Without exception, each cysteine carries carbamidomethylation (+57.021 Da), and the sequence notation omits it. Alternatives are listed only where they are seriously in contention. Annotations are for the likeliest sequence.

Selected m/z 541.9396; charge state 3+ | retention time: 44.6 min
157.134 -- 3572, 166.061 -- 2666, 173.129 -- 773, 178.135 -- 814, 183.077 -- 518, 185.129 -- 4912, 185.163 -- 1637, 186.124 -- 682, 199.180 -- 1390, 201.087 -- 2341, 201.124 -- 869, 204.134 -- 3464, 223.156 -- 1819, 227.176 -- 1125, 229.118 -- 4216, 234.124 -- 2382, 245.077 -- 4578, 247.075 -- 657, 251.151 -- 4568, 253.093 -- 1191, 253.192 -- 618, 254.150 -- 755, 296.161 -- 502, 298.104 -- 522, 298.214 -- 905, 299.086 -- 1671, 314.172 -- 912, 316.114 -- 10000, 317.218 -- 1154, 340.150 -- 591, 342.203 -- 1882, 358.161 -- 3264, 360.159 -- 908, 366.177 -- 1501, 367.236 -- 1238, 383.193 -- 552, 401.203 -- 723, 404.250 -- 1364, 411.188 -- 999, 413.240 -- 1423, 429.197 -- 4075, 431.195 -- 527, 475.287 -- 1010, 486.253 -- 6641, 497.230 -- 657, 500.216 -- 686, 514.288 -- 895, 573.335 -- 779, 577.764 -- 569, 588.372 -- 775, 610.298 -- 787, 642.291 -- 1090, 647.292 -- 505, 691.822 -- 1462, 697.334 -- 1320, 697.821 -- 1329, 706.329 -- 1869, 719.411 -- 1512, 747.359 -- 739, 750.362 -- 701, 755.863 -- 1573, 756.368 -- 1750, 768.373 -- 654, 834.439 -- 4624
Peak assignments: 185.16 -> a2, 201.12 -> y2-NH3, 342.20 -> b3, 413.24 -> b4, 697.33 -> y13-H2O++, 697.82 -> y13-NH3++, 706.33 -> y13++, 719.41 -> b7-H2O, 747.36 -> y14-NH3++, 755.86 -> y14++, 756.37 -> y14++ 13C
ID: IVEANPLLEAFGNAK and a calcium ion in place of two protons (+37.947 Da), position not fixed by the fragments 25%

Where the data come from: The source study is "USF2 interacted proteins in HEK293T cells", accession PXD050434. The material is from Homo sapiens. Peptides were produced with trypsin as the protease. Peptides were fragmented with HCD and the spectra were recorded on Orbitrap Exploris 240.